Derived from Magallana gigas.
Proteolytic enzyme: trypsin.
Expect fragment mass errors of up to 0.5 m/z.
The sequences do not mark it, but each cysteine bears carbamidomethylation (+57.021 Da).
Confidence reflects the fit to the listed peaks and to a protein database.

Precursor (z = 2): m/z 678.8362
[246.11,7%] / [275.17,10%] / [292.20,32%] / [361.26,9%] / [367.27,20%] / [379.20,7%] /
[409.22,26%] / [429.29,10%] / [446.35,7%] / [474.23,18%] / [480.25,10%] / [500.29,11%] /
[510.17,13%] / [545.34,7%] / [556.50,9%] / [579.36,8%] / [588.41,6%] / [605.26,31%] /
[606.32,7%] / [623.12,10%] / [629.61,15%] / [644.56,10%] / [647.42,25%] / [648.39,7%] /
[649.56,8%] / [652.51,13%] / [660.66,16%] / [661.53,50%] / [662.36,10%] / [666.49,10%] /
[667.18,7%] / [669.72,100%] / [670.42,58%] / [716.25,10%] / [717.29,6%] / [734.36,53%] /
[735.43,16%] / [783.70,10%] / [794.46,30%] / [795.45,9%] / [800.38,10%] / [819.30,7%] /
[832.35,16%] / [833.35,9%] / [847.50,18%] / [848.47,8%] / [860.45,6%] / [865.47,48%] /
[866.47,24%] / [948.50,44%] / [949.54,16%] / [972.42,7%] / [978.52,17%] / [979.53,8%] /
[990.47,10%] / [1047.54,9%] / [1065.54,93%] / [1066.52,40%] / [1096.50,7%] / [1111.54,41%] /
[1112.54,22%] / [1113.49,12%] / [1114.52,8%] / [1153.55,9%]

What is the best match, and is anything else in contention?
NMYTISFANAPK, confident, 99%

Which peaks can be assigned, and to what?
y4 = 429.29, y5 = 500.29, y6 = 647.42, y7 = 734.36, y8 = 847.50, y9 = 948.50, y10 = 1111.54, y10^2 = 556.50, b2 = 246.11, b3 = 409.22, b4 = 510.17, b5-H2O = 605.26, b10-NH3 = 1096.50, prec-H2O^2 = 669.72, y6 isotope = 648.39, y7 isotope = 735.43, y8 isotope = 848.47, y9 isotope = 949.54, y10 isotope = 1112.54

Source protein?
Transglutaminase-like domain-containing protein (A0A8W8ILL9), residues 88 to 99 (not unique: other genes encoding it, 1).